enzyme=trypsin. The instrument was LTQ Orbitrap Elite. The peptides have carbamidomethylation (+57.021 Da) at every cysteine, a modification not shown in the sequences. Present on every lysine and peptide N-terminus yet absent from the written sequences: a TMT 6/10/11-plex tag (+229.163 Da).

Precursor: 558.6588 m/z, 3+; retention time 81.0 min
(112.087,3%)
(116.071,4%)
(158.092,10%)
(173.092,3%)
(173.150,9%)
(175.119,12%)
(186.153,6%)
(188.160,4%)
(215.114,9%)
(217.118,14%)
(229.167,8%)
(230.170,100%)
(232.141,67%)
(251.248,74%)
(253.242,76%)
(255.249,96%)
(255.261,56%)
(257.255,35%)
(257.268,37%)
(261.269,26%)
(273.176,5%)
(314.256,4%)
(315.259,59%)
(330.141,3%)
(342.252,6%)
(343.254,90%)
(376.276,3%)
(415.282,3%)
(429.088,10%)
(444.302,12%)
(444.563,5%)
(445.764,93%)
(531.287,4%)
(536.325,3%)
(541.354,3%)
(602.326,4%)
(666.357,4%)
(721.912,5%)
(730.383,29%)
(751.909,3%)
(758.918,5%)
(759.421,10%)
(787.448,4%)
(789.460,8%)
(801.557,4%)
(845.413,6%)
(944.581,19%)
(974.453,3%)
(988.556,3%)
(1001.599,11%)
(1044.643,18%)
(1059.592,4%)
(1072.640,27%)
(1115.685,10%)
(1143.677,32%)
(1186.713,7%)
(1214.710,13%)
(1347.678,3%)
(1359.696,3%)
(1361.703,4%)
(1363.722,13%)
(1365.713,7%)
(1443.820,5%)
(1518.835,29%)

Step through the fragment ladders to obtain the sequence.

The precursor ion (m/z 558.6588, charge 3+) has a neutral mass of 1672.955 Da.

Beginning at water plus a proton (19.018), read the y ions from the C-terminus:
y1 175.119: +156.101 = R
y2 232.141: +57.022 = G
y 531.287: +299.146 = maybe L/I + W; order not shown
y 602.326: +71.039 = A
y 730.383: +128.057 = maybe Q, or A + G; order not shown
y 845.413: +115.030 = D
y 974.453: +129.040 = E
From the last y ion up to MH+: 699.51 = maybe K(+229.16) + L/I, after taking off the terminal +229.16; order not shown

b ladder from the N-terminus, baseline proton = 1.007:
b1 343.254: +342.247 = L/I with the terminal +229.16
b 944.581: +601.327 = an unread stretch
b 1001.599: +57.018 = G
b 1072.640: +71.041 = A
b 1143.677: +71.037 = A
b 1214.710: +71.033 = A

The complement of y 974.453 lies 357.26 from b 343.254: K(+229.16)
The complement of y 232.141 lies 228.12 from b 1214.710: maybe D + L/I, or E + V; order not shown

That gives LKEDGAAA(228.12 Da)GR; these steps do not settle the rest. Read L as L or I.

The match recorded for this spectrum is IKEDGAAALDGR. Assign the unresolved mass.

228.12 Da is LD, whose residues add up to 228.111.
Whole peptide: calculated 1672.951 Da, measured 1672.955.

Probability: 0.99
Peak annotations:
112.087	imm(R-17)
158.092	y1-17
175.119	y1
215.114	y2-17
230.170	intact tag
232.141	y2
315.259	a1
330.141	y3-17
343.254	b1
415.282	b3^2
531.287	y5
602.326	y6
666.357	y11^2
721.912	b10^2
730.383	y8
801.557	a3
845.413	y9
944.581	b4
974.453	y10
1001.599	b5
1044.643	a6
1072.640	b6
1115.685	a7
1143.677	b7
1186.713	a8
1214.710	b8